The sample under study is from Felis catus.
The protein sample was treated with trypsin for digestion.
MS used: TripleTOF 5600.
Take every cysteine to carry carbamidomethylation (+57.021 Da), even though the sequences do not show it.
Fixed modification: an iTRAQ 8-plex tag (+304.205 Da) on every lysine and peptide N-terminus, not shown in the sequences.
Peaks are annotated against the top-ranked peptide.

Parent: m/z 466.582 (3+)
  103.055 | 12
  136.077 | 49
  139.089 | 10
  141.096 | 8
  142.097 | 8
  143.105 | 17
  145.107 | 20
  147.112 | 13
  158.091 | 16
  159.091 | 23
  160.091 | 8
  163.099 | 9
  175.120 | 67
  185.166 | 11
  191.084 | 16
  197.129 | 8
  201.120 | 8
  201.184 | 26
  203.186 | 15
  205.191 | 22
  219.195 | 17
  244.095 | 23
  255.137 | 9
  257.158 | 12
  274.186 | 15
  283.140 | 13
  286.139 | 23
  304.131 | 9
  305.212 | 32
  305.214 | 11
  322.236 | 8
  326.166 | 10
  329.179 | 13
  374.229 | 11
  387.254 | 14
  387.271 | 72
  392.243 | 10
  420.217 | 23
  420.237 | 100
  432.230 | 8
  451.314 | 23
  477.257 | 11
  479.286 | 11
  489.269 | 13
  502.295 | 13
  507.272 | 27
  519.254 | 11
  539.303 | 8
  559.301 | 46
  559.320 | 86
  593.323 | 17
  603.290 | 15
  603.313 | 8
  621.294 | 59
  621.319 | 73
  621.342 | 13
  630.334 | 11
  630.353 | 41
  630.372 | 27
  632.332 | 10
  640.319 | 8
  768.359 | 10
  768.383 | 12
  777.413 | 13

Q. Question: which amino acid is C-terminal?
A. Arginine, R.

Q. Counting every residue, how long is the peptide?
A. 10 amino acid residues.

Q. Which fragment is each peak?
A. 175.120 y1, 274.186 y2, 387.271 y3, 502.295 y4, 559.320 y5, 630.353 y6, 777.413 y7, 420.237 b1, 507.272 b2, 621.319 b3, 768.383 b4, 158.091 y1-NH3, 257.158 y2-NH3, 489.269 b2-H2O, 603.313 b3-H2O, 392.243 a1, 593.323 a3, 244.095 int AGD, 286.139 int GDL, 305.212 intact tag

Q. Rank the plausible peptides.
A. DSNFAGDLVR (0.99)

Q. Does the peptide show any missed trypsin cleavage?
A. None present.

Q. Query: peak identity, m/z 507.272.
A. What appears at m/z 507.272 is b2, namely the first 2 residues (DS), charge 1+.

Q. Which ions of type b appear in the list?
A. b1, b2, b3 and b4.